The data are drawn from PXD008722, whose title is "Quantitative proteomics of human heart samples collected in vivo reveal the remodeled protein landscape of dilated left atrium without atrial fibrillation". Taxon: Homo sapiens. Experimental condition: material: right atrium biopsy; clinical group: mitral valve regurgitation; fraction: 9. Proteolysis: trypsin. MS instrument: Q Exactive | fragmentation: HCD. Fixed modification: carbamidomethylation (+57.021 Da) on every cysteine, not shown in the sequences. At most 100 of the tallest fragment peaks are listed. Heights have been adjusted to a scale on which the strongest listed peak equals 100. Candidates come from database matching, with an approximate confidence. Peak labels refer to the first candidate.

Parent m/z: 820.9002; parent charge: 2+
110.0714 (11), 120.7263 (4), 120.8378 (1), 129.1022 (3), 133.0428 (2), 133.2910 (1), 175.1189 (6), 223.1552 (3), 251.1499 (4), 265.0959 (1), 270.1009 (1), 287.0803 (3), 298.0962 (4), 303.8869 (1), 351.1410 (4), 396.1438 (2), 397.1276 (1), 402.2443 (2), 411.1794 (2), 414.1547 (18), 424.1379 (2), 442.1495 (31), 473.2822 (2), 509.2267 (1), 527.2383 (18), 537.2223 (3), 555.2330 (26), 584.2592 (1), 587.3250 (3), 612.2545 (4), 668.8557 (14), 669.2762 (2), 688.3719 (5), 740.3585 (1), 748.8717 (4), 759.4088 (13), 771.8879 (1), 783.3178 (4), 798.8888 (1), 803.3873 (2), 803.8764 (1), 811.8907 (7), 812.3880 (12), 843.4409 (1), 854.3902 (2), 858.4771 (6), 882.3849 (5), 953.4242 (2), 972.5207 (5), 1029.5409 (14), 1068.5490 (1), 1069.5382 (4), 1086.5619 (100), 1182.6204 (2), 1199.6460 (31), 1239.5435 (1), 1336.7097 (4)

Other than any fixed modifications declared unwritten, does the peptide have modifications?
Negative.

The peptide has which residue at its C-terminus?
Arginine, R.

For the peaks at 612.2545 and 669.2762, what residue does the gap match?
A residue mass of 57.0215, that of glycine (G), matches the observed gap of 57.0217.

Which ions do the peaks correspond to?
y1 = 175.1189; y4 = 402.2443; y5 = 473.2822; y6 = 587.3250; y7 = 688.3719; y8 = 759.4088; y9 = 858.4771; y10 = 972.5207; y11 = 1029.5409; y12 = 1086.5619; y13 = 1199.6460; y14 = 1336.7097; y14++ = 668.8557; y15++ = 748.8717; b4 = 442.1495; b5 = 555.2330; b6 = 612.2545; b7 = 669.2762; b8 = 783.3178; b9 = 882.3849; b10 = 953.4242; b13 = 1239.5435; y12-H2O = 1068.5490; y12-NH3 = 1069.5382; y13-NH3 = 1182.6204; y15-NH3++ = 740.3585; b3-H2O = 287.0803; b4-H2O = 424.1379; b5-H2O = 537.2223; a4 = 414.1547; a5 = 527.2383; a6 = 584.2592; a9 = 854.3902; p-H2O++ = 811.8907; p-NH3++ = 812.3880; int HI-CO = 223.1552; int HI = 251.1499; int CH-CO = 270.1009; int CH = 298.0962; int CHI = 411.1794; imm. H = 110.0714; imm. C(cam) = 133.0428

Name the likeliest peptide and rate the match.
GSCHIGGNVATNAGGLR
Confidence: confident